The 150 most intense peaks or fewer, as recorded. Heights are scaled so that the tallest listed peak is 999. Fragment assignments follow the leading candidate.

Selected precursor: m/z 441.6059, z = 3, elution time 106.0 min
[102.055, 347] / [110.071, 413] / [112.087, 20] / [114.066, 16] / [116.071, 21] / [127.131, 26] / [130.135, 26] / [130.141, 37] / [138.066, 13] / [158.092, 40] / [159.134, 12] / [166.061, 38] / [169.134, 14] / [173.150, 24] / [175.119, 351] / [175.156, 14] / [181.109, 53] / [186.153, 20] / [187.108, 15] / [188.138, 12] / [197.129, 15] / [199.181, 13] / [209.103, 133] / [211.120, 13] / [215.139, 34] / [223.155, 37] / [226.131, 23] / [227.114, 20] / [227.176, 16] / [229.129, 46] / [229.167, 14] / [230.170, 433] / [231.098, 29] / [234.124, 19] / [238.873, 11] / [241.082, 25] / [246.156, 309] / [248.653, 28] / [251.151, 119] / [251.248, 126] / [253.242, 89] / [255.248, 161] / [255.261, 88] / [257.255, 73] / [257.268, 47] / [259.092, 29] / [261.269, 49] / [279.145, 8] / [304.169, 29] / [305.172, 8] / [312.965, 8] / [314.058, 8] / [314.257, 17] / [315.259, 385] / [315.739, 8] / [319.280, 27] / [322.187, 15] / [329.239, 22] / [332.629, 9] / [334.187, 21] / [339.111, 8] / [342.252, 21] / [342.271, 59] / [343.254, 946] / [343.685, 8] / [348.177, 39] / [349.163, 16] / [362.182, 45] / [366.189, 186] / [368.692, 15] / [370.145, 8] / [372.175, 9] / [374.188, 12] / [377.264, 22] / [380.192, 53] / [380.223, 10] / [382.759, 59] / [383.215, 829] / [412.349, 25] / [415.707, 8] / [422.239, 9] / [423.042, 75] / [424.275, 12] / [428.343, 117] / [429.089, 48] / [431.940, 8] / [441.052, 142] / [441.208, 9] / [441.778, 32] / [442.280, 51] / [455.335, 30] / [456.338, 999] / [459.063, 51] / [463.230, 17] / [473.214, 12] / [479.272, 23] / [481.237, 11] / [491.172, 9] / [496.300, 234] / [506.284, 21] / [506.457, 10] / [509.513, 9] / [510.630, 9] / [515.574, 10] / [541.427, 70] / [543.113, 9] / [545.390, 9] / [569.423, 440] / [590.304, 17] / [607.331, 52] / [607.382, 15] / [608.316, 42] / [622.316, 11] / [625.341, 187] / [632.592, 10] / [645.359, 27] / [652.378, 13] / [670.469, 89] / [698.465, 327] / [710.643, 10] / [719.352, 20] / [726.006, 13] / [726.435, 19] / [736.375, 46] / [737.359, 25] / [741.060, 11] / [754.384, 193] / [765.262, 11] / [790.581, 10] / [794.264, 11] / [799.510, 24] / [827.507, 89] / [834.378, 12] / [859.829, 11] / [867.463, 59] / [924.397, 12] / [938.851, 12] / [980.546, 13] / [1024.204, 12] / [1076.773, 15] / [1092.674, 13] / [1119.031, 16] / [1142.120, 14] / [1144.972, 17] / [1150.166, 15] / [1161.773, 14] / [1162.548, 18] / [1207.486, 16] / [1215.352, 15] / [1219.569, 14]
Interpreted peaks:
| m/z | ion |
|---|---|
| 175.119 | y1 +R |
| 246.156 | y2 +A |
| 383.215 | y3 +H |
| 496.300 | y4 +L |
| 248.653 | y4++ |
| 625.341 | y5 +E |
| 754.384 | y6 +E |
| 867.463 | y7 +L |
| 980.546 | y8 +L |
| 343.254 | b1 +[TMT6plex]-I |
| 456.338 | b2 +L |
| 569.423 | b3 +L |
| 698.465 | b4 +E |
| 827.507 | b5 +E |
| 158.092 | y1-NH3 |
| 229.129 | y2-NH3 |
| 366.189 | y3-NH3 |
| 479.272 | y4-NH3 |
| 607.331 | y5-H2O |
| 608.316 | y5-NH3 |
| 304.169 | y5-H2O++ |
| 736.375 | y6-H2O |
| 737.359 | y6-NH3 |
| 368.692 | y6-H2O++ |
| 315.259 | a1 |
| 428.343 | a2 |
| 541.427 | a3 |
| 670.469 | a4 |
| 799.510 | a5 |
| 181.109 | int(HA-CO) |
| 199.181 | int(LL-CO) |
| 209.103 | int(HA) |
| 223.155 | int(LH-CO) |
| 227.176 | int(LL) |
| 231.098 | int(EE-CO) |
| 241.082 | int(EE-H2O) |
| 251.151 | int(LH) |
| 259.092 | int(EE) |
| 322.187 | int(LHA) |
| 362.182 | int(ELH-H2O) |
| 372.175 | int(LEE) |
| 380.192 | int(ELH) |
| 102.055 | E immonium |
| 110.071 | H immonium |
| 112.087 | R-NH3 immonium |
| 230.170 | tag ion |
| 127.131 | tag reporter |
| 130.135 | tag reporter |
| 130.141 | tag reporter |
Sequence: [TMT6plex]-ILLEELHAR
Probability: 90%
Alternative assignments: [TMT6plex]-IILEELHAR (5%)
Mass alone cannot separate the I and L versions.
Formula: C57[13C]4H104N15[15N]O16 | Precursor mass error: +2.9 ppm | Backbone bonds with an ion: 8 of 8

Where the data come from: The sample was prepared from Cyprinodon variegatus. Conditions of this sample: run type: fraction series; material: liver; sex: male; TMT mix: 5 ethinyl estradiol 100 ng/L pools and 5 solvent control (DMSO) pools; time: 7 days exposure. The sample was digested using trypsin. MS used: LTQ Orbitrap Elite.